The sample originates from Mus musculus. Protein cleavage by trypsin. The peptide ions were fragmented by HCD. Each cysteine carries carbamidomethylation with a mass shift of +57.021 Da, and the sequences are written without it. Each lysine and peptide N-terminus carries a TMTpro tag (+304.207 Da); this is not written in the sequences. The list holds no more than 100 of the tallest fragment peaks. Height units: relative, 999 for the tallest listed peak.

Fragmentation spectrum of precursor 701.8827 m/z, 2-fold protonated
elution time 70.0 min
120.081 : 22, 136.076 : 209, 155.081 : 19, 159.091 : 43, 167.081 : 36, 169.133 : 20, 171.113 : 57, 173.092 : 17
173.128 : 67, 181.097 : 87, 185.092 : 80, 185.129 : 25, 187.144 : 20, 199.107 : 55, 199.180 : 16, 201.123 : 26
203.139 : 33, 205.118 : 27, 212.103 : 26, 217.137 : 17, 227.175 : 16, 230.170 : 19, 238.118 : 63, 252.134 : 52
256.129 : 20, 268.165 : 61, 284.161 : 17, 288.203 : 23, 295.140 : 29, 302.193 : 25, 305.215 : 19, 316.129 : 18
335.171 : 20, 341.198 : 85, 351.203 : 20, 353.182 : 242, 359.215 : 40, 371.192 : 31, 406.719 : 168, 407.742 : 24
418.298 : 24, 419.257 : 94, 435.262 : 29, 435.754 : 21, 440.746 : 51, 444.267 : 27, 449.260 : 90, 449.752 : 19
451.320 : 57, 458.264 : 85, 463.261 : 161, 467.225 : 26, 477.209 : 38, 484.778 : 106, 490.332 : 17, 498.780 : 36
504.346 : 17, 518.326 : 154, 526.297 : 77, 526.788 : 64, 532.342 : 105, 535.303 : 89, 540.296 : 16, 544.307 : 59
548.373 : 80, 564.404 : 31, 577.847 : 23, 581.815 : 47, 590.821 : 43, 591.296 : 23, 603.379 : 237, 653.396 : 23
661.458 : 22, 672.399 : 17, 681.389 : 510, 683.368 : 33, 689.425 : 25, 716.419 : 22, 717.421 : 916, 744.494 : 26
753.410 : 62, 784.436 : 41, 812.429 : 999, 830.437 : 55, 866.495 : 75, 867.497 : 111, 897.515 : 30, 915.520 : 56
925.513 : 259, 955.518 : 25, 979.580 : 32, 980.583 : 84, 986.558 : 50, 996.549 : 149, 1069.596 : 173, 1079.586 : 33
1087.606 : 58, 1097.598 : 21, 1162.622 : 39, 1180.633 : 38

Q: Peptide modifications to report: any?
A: Negative.

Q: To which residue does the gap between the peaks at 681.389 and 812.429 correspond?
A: The step is 131.040; methionine (M) has residue mass 131.040 and matches it.

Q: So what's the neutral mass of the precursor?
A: Computed: 1401.751 Da. Method: (m/z − 1.00728) × 2.

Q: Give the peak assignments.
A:
y2 +VS 205.118
b1 +N 419.257
b2 +V 518.326
b3 +Y 681.389
b4 +M 812.429
b5 +L 925.513
b6 +A 996.549
b7 +T 1097.598
b7-18 1079.586
b8-18 1180.633
a2 490.332
a3 653.396
a4 784.436
a5 897.515
a7 1069.596
imm(Y) 136.076
cleaved tag 305.215

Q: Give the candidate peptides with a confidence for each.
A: NVYMLATTVS
Reliability: 0.99
Other candidates: none

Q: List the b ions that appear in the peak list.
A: b1, b2, b3, b4, b5, b6 and b7.